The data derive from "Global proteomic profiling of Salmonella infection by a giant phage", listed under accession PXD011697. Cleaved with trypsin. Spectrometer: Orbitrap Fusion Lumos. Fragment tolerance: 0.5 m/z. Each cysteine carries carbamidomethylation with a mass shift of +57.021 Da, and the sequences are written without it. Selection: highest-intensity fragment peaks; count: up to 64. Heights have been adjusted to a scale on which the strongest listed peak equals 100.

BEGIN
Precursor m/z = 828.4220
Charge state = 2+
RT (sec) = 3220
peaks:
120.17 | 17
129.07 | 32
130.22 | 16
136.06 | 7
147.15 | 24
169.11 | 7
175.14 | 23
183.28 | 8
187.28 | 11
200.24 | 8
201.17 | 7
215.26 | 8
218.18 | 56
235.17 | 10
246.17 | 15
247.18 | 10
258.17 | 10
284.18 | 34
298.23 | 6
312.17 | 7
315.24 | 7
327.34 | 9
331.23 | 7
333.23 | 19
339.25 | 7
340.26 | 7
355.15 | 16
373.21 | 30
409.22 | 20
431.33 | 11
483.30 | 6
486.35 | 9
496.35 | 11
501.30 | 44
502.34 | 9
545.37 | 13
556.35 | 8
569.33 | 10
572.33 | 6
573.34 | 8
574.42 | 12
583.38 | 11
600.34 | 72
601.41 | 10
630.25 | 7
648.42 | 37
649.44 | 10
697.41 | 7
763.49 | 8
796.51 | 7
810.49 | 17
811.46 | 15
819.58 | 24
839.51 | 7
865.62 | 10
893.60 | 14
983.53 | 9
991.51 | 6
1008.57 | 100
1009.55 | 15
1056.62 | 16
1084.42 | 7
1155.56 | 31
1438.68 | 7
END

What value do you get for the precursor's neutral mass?
The calculation (m/z − 1.00728) × 2 returns 1654.829 Da.

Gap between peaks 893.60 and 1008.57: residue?
The gap equals 114.97 and corresponds to aspartate (D), which has a residue mass of 115.03.

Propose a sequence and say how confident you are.
RTDLNPPVDFPADAK
How sure: 0.99
Alternatives: -

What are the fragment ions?
147.15 y1
218.18 y2
333.23 y3
501.30 y5
648.42 y6
763.49 y7
1056.62 y10
258.17 b2
373.21 b3
486.35 b4
600.34 b5
697.41 b6
893.60 b8
1008.57 b9
1155.56 b10
1438.68 b13
200.24 y2-H2O
315.24 y3-H2O
483.30 y5-H2O
630.25 y6-H2O
355.15 b3-H2O
583.38 b5-NH3
991.51 b9-NH3
129.07 a1
572.33 a5
819.58 parent-H2O²⁺
120.17 imm. F
502.34 y5 isotope
601.41 b5 isotope
649.44 y6 isotope
1009.55 b9 isotope

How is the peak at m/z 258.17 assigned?
The peak at m/z 258.17 is b2: the first 2 residues (RT), charge 1+.